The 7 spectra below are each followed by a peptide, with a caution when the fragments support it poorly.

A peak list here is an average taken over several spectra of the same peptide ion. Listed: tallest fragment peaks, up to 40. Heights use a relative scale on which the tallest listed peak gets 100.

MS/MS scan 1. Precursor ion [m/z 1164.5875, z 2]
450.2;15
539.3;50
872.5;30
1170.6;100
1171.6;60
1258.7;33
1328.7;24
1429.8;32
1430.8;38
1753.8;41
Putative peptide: ETATTAPVQTASPAQTTATPAAGGK
Probability: 60%
Identified fragments: 450.2 is b9^2 | 1170.6 is y13 | 1171.6 is y13 M+1 | 1328.7 is y15 | 1429.8 is y16 | 1753.8 is y19

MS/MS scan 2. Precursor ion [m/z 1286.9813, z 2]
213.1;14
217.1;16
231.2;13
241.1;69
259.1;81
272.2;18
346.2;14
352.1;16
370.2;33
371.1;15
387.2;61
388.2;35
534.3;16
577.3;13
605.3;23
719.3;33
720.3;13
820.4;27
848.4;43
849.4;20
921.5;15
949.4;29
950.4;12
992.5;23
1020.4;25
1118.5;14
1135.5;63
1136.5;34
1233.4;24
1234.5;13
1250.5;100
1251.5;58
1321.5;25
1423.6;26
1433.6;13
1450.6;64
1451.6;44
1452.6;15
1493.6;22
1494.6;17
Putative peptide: RDDFANETADDAEAGDSEEEEEE
Probability: 99%
Calculated monoisotopic mass: 2571.9481 Da; Matched intensity: 73%; Protein match: Small ribosomal subunit protein bS6 (rpsF, P02358); Order taken from the database: R1-D2, A14-E23
Identified fragments: 272.2 is b2 | 370.2 is b3-17 | 387.2 is b3 | 534.3 is b4 | 577.3 is a5 | 605.3 is b5 | 719.3 is b6 | 720.3 is b6 M+1 | 820.4 is a7 | 848.4 is b7 | 849.4 is b7 M+1 | 921.5 is a8 | 949.4 is b8 | 950.4 is b8 M+1 | 992.5 is a9 | 1020.4 is b9 | 1118.5 is b10-17 | 1135.5 is b10 | 1136.5 is b10 M+1 | 1233.4 is b11-17 | 1234.5 is b11-17 M+1 | 1250.5 is b11 | 1251.5 is b11 M+1 | 1321.5 is b12 | 1433.6 is b13-17 | 1450.6 is b13 | 1451.6 is b13 M+1 | 1493.6 is a14

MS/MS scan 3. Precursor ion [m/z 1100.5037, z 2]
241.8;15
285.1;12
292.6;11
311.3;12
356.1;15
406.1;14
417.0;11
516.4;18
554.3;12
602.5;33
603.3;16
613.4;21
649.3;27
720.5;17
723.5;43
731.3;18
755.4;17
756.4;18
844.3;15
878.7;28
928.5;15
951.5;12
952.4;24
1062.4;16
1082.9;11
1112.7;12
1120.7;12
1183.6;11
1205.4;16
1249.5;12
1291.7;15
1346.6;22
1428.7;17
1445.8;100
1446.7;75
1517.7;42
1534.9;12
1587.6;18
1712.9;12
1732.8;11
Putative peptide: NSGDAPAAAPGNN(deam)ETTEPVGTTK
Probability: 70%
Other candidates: NSGDAPAAAPGN(deam)NETTEPVGTTK (20%)
Protein match: Intermembrane phospholipid transport system binding protein MlaD (mlaD, P64604)
Identified fragments for the leading candidate: 356.1 is b4-18 | 406.1 is y4 | 602.5 is y6 | 603.3 is y6 M+1 | 613.4 is b7 | 723.5 is y14^2 | 731.3 is y7 | 755.4 is b9 | 878.7 is y18^2 | 1062.4 is y10 | 1120.7 is b13-18 | 1249.5 is b14-18 | 1291.7 is y12 | 1428.7 is y14-17 | 1445.8 is y14 | 1446.7 is y14 M+1 | 1587.6 is y16

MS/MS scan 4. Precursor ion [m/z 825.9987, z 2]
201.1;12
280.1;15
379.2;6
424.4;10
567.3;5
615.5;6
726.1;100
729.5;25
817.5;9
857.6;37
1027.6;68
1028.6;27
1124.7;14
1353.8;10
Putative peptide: LSPVLNGLQNLTLLR
Probability: 90%
Calculated monoisotopic mass: 1649.9828 Da; Matched intensity: 93%; Protein match: Nitrate/nitrite sensor protein NarX (narX, P0AFA2); Order taken from the database: L1-S2, V4-N6, G7-L8, L11-R15
Identified fragments: 201.1 is b2 | 280.1 is b3-18 | 379.2 is b4-18 | 615.5 is y5 | 726.1 is y13^2 | 729.5 is y6 | 857.6 is y7 | 1027.6 is y9 | 1028.6 is y9 M+1 | 1124.7 is y10-17 | 1353.8 is y12

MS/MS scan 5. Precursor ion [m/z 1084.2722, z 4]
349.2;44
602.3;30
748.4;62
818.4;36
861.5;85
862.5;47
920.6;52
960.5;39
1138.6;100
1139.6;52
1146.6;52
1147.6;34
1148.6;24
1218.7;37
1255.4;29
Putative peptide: ITTSHYDVGGAAIDN(deam)HGQPLPPATVEGC(cam)EQADAVLFGSVGGPK
Probability: 60%
Identified fragments: 748.4 is y8 | 818.4 is b7 | 861.5 is y9 | 862.5 is y9 M+1 | 960.5 is y10 | 1146.6 is y12 | 1147.6 is y12 M+1

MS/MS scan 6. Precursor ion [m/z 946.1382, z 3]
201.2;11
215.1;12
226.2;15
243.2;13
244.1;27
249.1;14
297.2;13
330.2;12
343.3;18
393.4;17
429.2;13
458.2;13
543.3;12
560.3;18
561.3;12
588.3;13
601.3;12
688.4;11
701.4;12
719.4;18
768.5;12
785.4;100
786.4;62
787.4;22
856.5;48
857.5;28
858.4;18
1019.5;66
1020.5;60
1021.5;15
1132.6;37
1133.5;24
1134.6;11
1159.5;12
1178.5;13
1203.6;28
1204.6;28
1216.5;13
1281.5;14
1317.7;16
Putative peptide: IEN(deam)TFLSEDQVDQLALYAPQATVNR
Probability: 85%
Other candidates: IENTFLSEDQVDQLALYAPQATVN(deam)R (5%)
Calculated monoisotopic mass: 2835.3927 Da; Matched intensity: 61%; Protein match: Aspartate carbamoyltransferase regulatory chain (pyrI, P0A7F3); Order taken from the database: I1-E2, N3-L6, S7-Q10, V11-L14, A21-R25
Identified fragments for the leading candidate: 215.1 is a2 | 243.2 is b2 | 330.2 is a3 | 393.4 is y7^2 | 543.3 is y5-17 | 560.3 is y5 | 588.3 is b5-18 | 688.4 is y6 | 701.4 is b6-18 | 719.4 is b6 | 768.5 is y7-17 | 785.4 is y7 | 786.4 is y7 M+1 | 856.5 is y8 | 857.5 is y8 M+1 | 1019.5 is y9 | 1132.6 is y10 | 1133.5 is y10 M+1 | 1178.5 is b10 | 1203.6 is y11

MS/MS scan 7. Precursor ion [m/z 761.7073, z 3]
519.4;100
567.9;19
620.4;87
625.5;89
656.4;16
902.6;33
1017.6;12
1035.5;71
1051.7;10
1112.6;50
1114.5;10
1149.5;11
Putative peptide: HPDMLTSVRPN(deam)GLEDTPQFK
Probability: 60%
Identified fragments: 519.4 is y4 | 567.9 is b10^2 | 620.4 is y5 | 625.5 is b11^2 | 1017.6 is y9-17 | 1149.5 is y10

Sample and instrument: Sample source (organism): Escherichia coli. MS2 fragmentation method: HCD. Low-resolution MS/MS; allow 0.5 m/z on fragment masses.